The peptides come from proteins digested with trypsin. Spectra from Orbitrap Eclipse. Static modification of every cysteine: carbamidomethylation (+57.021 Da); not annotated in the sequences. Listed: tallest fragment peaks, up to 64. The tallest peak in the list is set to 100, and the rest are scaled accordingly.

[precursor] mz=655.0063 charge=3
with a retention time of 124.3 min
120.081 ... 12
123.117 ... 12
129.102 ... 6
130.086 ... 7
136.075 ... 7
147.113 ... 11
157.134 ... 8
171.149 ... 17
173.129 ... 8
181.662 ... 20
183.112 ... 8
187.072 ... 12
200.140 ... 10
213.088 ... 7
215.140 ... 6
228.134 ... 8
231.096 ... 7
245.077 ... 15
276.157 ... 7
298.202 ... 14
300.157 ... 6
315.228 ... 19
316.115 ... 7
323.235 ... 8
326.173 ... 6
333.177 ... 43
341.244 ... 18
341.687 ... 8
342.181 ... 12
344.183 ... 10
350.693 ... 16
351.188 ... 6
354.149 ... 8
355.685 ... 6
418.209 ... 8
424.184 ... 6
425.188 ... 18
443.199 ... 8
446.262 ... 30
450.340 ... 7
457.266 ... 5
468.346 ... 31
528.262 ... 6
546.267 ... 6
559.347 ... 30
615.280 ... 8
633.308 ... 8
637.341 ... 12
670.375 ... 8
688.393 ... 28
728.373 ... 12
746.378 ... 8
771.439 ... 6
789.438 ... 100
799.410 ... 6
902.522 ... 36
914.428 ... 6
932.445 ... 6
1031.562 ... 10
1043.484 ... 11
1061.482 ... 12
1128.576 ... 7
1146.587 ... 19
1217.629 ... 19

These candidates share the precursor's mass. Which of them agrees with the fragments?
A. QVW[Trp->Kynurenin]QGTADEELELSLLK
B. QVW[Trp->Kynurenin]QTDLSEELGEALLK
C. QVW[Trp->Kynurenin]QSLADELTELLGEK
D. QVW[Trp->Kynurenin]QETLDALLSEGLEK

Which one? C, QVW[Trp->Kynurenin]QSLADELTELLGEK. Tally of matched b and y ions: 4 for A, 4 for B, 18 for C and 6 for D.

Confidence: 90%
Assignments: 147.113 (y(1) +K), 276.157 (y(2) +E), 333.177 (y(3) +G), 446.262 (y(4) +L), 559.347 (y(5) +L), 688.393 (y(6) +E), 789.438 (y(7) +T), 902.522 (y(8) +L), 1031.562 (y(9) +E), 1146.587 (y(10) +D), 1217.629 (y(11) +A), 228.134 (b(2) +QV), 418.209 (b(3) +W[Trp->Kynurenin]), 546.267 (b(4) +Q), 633.308 (b(5) +S), 746.378 (b(6) +L), 932.445 (b(8) +AD), 1061.482 (b(9) +E), 129.102 (y(1)-H2O), 130.086 (y(1)-NH3), 670.375 (y(6)-H2O), 1128.576 (y(10)-H2O), 528.262 (b(4)-H2O), 615.280 (b(5)-H2O), 728.373 (b(6)-H2O), 799.410 (b(7)-H2O), 914.428 (b(8)-H2O), 1043.484 (b(9)-H2O), 200.140 (a(2)), 187.072 (internal AD), 213.088 (internal TE-H2O), 215.140 (internal LT), 231.096 (internal TE), 245.077 (internal DE), 300.157 (internal LAD), 316.115 (internal ADE), 326.173 (internal ELT-H2O), 344.183 (internal ELT), 457.266 (internal LTEL)